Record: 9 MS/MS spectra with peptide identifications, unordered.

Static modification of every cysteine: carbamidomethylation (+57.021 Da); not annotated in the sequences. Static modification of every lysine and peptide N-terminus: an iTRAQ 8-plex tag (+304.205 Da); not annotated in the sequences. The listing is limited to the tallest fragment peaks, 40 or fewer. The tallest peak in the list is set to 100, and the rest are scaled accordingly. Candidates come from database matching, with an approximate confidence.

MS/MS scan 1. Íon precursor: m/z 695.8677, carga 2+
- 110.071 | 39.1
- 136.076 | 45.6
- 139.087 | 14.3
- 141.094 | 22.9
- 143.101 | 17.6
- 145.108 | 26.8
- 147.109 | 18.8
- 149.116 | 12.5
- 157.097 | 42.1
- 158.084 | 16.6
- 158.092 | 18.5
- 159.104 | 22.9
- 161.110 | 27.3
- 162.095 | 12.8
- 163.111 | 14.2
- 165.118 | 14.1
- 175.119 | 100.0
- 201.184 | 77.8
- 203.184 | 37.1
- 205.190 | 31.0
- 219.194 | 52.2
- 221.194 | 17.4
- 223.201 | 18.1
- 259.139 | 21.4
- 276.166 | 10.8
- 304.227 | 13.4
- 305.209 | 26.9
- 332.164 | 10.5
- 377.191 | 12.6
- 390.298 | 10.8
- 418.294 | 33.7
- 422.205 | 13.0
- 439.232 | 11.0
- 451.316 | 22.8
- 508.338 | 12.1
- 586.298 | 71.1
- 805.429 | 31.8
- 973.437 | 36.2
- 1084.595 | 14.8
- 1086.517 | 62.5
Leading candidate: LGNTDFYTR
ID confidence: 99%
Matched intensity: 36%
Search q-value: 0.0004
Precursor neutral mass: 1389.721 Da
Residues whose order the peaks leave open: G2-D5
What each peak is: {"175.12": "y1", "586.30": "y4", "136.08": "Y immonium", "973.44": "y8", "418.29": "b1", "805.43": "b5", "259.14": "y2-17", "158.09": "y1-17", "422.21": "y3-17", "439.23": "y3", "276.17": "y2", "390.30": "a1"}

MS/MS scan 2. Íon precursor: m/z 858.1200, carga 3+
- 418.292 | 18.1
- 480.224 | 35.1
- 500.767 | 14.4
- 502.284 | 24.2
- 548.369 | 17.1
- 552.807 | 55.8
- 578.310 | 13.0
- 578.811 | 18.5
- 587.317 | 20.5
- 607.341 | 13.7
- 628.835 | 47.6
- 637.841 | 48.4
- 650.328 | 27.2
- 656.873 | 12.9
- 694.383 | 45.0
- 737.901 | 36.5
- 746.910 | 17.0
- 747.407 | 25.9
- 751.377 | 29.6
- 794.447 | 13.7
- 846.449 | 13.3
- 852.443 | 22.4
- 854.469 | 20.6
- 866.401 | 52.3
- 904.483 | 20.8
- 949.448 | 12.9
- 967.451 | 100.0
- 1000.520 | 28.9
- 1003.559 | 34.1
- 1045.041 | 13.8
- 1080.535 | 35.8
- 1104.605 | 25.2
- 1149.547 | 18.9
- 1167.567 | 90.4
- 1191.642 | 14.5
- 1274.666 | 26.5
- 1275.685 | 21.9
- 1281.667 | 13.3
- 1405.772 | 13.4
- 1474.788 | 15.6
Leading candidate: IELDEVTSTISITDTGIGM(+15.99)TR
ID confidence: 99%
Matched intensity: 51%
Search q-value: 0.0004
Precursor neutral mass: 2571.338 Da
Residues whose order the peaks leave open: E2-V6, T9-I10, G16-I17, G18-R21
What each peak is: {"967.45": "y9", "1167.57": "y11", "866.40": "y8", "1080.54": "y10", "480.22": "y4", "1003.56": "b6", "751.38": "y7", "650.33": "y6", "1274.67": "b9-18", "1104.61": "b7", "852.44": "parent-17^3+", "1149.55": "y11-18", "418.29": "b1", "1474.79": "b11-18", "1191.64": "b8", "1405.77": "b10", "949.45": "y9-18"}

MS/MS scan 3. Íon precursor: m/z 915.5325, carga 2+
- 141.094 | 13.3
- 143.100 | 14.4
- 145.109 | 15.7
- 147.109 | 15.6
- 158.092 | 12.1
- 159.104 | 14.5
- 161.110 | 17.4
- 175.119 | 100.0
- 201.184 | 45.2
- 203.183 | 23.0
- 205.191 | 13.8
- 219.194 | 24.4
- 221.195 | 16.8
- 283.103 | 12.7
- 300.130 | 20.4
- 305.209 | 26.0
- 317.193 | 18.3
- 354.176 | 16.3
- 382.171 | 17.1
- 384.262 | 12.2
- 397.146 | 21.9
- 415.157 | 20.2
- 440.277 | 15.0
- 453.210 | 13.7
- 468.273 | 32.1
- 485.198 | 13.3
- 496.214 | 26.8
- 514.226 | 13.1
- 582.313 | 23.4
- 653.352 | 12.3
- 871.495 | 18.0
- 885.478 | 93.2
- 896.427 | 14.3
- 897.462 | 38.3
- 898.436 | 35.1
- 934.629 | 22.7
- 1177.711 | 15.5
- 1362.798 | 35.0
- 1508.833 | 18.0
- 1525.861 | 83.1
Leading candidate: YNANELLTKR
ID confidence: 99%
Matched intensity: 32%
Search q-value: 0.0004
Precursor neutral mass: 1829.050 Da
Residues whose order the peaks leave open: N4-E5, L6-K9
What each peak is: {"175.12": "y1", "1362.80": "y9", "468.27": "b1", "305.21": "cleaved tag", "582.31": "b2", "934.63": "y5", "300.13": "int NAN", "1177.71": "y7", "440.28": "a1", "896.43": "b5", "653.35": "b3", "158.09": "y1-17"}

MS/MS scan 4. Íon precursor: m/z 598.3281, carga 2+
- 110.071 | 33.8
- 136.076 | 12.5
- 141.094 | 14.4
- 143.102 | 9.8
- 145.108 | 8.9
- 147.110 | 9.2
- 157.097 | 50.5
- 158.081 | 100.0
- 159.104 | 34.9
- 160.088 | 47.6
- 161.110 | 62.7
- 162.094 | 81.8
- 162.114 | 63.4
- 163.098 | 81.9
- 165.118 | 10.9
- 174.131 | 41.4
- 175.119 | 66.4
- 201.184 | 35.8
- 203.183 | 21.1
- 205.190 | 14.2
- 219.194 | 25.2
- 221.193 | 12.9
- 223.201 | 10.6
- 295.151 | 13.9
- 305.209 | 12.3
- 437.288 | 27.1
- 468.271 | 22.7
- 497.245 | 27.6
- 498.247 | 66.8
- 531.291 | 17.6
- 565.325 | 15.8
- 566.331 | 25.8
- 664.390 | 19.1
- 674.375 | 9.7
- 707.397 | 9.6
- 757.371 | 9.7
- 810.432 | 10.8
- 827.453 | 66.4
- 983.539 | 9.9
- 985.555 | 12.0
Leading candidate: YVGM(+15.99)LHR
ID confidence: 90%
Matched intensity: 16%
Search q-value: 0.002
Precursor neutral mass: 1194.642 Da
Residues whose order the peaks leave open: V2-H6
What each peak is: {"175.12": "y1", "110.07": "H immonium", "566.33": "parent-64^2+", "468.27": "b1", "664.39": "y6-64", "295.15": "y2-17", "136.08": "Y immonium"}

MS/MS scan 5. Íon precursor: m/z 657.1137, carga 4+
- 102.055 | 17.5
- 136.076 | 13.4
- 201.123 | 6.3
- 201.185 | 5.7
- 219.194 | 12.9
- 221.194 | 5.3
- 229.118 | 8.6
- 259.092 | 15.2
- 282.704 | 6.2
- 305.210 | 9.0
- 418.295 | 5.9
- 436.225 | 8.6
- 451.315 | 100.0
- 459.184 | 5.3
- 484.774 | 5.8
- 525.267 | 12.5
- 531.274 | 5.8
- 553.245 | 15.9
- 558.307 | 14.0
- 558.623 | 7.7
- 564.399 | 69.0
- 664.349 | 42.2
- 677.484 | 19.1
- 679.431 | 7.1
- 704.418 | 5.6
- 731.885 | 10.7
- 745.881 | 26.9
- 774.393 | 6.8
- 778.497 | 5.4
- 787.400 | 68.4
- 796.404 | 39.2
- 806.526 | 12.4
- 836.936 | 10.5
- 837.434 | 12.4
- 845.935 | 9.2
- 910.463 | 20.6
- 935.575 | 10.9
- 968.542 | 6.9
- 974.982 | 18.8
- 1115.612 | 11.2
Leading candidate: IANHIDFPDYTVEELLK
ID confidence: 99%
Matched intensity: 83%
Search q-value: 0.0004
Precursor neutral mass: 2624.426 Da
Residues whose order the peaks leave open: A2-D6, P8-D9
What each peak is: {"451.32": "y1", "564.40": "y2", "787.40": "b11-18^2+", "664.35": "b9^2+", "796.40": "b11^2+", "745.88": "b10^2+", "910.46": "b13^2+", "677.48": "y3", "974.98": "b14^2+", "102.06": "E immonium", "259.09": "int EE", "558.31": "b7^2+", "136.08": "Y immonium", "806.53": "y4", "837.43": "b12-18^2+ isotope", "1115.61": "b7", "935.58": "y5", "836.94": "b12-18^2+", "845.94": "b12^2+", "305.21": "cleaved tag", "229.12": "int ID", "968.54": "b6", "201.12": "int TV", "282.70": "y2^2+", "418.30": "b1", "484.77": "b6^2+"}

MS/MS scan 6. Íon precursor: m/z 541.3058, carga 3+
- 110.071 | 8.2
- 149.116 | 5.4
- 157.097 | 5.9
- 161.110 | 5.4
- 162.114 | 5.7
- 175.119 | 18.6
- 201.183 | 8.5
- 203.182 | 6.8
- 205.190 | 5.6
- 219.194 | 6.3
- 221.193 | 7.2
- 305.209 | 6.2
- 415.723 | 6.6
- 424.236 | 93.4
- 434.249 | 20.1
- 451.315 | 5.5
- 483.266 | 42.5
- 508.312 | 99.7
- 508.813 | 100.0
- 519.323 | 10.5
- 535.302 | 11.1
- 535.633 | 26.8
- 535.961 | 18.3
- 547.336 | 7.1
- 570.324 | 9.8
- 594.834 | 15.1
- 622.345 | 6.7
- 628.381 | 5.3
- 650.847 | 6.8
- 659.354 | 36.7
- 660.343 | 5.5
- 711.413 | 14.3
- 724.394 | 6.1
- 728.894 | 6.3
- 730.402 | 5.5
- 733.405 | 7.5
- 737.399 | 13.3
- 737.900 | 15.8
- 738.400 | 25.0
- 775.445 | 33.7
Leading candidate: EILDAHRPPGGR
ID confidence: 90%
Matched intensity: 42%
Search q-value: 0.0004
Precursor neutral mass: 1620.896 Da
Residues whose order the peaks leave open: L3-D4, A5-R7, P8-G11
What each peak is: {"424.24": "y8^2+", "483.27": "y5", "775.45": "b4", "535.63": "parent-17^3+", "434.25": "b1", "175.12": "y1", "594.83": "y11^2+", "535.30": "parent-18^3+", "570.32": "b7^2+", "110.07": "H immonium", "547.34": "b2", "622.35": "y6-17", "415.72": "y8-17^2+", "305.21": "cleaved tag", "724.39": "b11^2+"}

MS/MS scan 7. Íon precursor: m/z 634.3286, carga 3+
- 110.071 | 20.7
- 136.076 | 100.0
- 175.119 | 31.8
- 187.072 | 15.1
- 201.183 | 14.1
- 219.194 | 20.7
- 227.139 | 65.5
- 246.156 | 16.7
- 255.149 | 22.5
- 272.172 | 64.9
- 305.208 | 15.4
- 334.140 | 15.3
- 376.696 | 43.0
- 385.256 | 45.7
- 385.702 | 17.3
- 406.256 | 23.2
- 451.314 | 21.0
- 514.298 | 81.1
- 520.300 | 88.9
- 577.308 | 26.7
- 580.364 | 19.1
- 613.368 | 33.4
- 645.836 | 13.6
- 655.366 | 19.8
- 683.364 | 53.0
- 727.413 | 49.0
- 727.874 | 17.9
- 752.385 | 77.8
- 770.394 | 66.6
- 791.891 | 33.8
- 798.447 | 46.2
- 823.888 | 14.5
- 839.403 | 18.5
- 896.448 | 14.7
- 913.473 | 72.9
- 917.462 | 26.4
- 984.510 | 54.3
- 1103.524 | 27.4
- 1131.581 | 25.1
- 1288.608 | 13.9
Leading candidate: TNYSFADANVEIPR
ID confidence: 99%
Matched intensity: 74%
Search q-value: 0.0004
Precursor neutral mass: 1899.964 Da
Residues whose order the peaks leave open: none
What each peak is: {"136.08": "Y immonium", "520.30": "b2", "514.30": "y4", "752.39": "b4-18", "913.47": "y8", "770.39": "b4", "272.17": "y2", "984.51": "y9", "683.36": "b3", "727.41": "y6", "798.45": "y7", "385.26": "y3", "613.37": "y5", "175.12": "y1", "1103.52": "b7", "917.46": "b5", "1131.58": "y10", "406.26": "b1", "255.15": "y2-17", "655.37": "a3", "334.14": "int FAD", "187.07": "int AD", "896.45": "y8-17", "1288.61": "b9"}

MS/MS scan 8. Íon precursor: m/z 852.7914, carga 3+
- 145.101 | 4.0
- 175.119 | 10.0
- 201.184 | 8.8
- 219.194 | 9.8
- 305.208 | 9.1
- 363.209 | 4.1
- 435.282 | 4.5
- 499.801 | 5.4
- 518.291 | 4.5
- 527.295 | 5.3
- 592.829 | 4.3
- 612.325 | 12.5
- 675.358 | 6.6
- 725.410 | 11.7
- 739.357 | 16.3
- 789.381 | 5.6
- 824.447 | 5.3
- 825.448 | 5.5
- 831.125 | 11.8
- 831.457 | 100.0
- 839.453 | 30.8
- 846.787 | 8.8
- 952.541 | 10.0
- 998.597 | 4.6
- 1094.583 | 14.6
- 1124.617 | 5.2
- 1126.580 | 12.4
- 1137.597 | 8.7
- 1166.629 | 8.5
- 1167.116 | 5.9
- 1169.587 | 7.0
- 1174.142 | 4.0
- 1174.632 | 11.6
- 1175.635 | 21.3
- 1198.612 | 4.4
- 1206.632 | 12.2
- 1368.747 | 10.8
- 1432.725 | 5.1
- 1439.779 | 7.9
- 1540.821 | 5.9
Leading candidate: GSYLNITAGTM(+15.99)EEVYKR
ID confidence: 99%
Matched intensity: 52%
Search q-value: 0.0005
Precursor neutral mass: 2555.352 Da
Residues whose order the peaks leave open: G1-Y3, T7-A8, G9-E12, V14-K16
What each peak is: {"831.46": "parent-64^3+", "839.45": "b5", "612.33": "b3", "725.41": "b4", "1368.75": "y9-64", "175.12": "y1", "952.54": "b6", "846.79": "parent-18^3+", "1439.78": "y10-64", "1540.82": "y11-64", "499.80": "y5^2+", "1124.62": "b8", "1432.73": "y9", "998.60": "y5", "435.28": "y4^2+"}

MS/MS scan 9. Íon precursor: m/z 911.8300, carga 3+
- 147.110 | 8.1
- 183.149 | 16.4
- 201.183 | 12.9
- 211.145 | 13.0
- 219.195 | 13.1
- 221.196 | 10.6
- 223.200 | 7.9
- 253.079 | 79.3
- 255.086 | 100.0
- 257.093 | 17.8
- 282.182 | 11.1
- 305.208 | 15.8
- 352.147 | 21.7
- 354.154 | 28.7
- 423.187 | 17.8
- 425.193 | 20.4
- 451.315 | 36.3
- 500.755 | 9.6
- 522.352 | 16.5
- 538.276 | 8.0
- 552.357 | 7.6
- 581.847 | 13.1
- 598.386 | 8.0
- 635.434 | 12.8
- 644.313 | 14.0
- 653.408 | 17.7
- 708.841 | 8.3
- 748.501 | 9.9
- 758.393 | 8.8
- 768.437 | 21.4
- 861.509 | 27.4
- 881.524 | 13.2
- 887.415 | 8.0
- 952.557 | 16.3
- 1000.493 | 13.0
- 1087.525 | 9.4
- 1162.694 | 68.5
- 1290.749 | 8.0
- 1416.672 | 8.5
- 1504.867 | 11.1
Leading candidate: GGSM(+15.99)AYLSEAEVLEDILLAK
ID confidence: 90%
Matched intensity: 15%
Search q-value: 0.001
Precursor neutral mass: 2732.468 Da
Residues whose order the peaks leave open: G1-Y6, E9-L17
What each peak is: {"451.32": "y1", "522.35": "y2", "305.21": "cleaved tag", "1000.49": "b7", "635.43": "y3", "1087.53": "b8", "887.42": "b6"}

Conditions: Sample organism: Phaeodactylum tricornutum. Enzyme used for proteolysis: trypsin. Instrument for these spectra: LTQ Orbitrap Velos.